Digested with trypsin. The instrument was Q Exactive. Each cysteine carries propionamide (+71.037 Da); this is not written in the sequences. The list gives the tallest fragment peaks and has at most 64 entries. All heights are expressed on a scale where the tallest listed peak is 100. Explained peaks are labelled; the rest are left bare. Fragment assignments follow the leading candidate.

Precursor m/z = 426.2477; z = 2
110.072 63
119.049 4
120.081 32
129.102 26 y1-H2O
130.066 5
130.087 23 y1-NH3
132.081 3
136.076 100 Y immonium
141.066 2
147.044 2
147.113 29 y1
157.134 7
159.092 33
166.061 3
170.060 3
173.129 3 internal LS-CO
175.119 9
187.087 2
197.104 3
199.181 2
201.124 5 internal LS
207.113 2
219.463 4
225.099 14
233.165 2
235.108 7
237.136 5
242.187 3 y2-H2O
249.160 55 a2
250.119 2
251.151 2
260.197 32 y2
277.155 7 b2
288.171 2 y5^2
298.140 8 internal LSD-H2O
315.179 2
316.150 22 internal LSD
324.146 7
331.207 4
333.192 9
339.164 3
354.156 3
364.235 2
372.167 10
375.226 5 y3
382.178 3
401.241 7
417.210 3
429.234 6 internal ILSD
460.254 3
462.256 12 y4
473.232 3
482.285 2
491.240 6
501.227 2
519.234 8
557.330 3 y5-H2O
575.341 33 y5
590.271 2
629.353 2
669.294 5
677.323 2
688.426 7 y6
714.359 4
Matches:
1. YILSDIK: 99%
Modified residues: none
Elemental formula: C40H66N8O12
Monoisotopic mass: 850.4800 Da
Precursor error: +1.0 ppm
Matched intensity: 55%
Backbone bonds with an ion: 6 of 6
Measured neutral mass: 850.481 Da
Order taken from the database: none